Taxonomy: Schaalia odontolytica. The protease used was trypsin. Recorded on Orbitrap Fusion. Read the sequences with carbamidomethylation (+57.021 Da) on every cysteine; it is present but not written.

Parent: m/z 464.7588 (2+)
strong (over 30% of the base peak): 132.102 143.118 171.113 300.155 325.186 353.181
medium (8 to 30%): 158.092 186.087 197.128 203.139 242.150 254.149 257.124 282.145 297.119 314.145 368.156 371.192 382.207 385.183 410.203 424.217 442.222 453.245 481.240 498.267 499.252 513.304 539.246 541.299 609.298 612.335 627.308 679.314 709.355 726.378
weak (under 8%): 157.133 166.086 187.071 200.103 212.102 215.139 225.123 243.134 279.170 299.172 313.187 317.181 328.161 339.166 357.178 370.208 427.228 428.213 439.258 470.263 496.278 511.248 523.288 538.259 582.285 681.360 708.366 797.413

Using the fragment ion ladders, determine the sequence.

The 2+ precursor ion, m/z 464.7588, has neutral mass 927.503 Da.

Series: y; read from: C-terminus; start: water plus a proton (19.018):
y1 132.102: +113.084 = L/I
y2 203.139: +71.037 = A
y3 317.181: +114.042 = N
From the last y ion to the intact peptide (MH+): 611.33 = a gap of unknown composition

b series from the N-terminal end, starting value H+ (1.007):
b2 171.113: +170.106 = possibly A + V, or G + L/I (order not shown)
b3 300.155: +129.042 = E
b5 470.263: +170.108 = possibly A + V, or G + L/I (order not shown)
b6 541.299: +71.036 = A
b7 612.335: +71.036 = A
b8 726.378: +114.043 = N
b9 797.413: +71.035 = A
Step from the final b ion to the whole peptide (MH+ - H2O): 113.09 = L/I

These steps get as far as (170.106 Da)E(170.108 Da)AANAL, leaving the gaps open. L = Leu or Ile.

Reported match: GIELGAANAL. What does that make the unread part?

170.106: GI, 170.106 by calculation
170.108: LG, 170.106 by calculation
Peptide mass: 927.503 Da (calculated).

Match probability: 0.99
Assigned peaks: y1 (132.10), y2 (203.14), y3 (317.18), b2 (171.11), b3 (300.16), b5 (470.26), b6 (541.30), b7 (612.34), b8 (726.38), b9 (797.41), y3-H2O (299.17), y4-H2O (370.21), y4-NH3 (371.19), y6-NH3 (499.25), b3-H2O (282.15), b6-H2O (523.29), b8-H2O (708.37), b8-NH3 (709.36), a2 (143.12), a6 (513.30), int AN-CO (158.09), int AN (186.09), int GAA (200.10), int IE-CO (215.14), int IE-H2O (225.12), int LGA (242.15), int IE (243.13), int AAN (257.12), int LGAA (313.19), int GAAN (314.15), int AANA (328.16)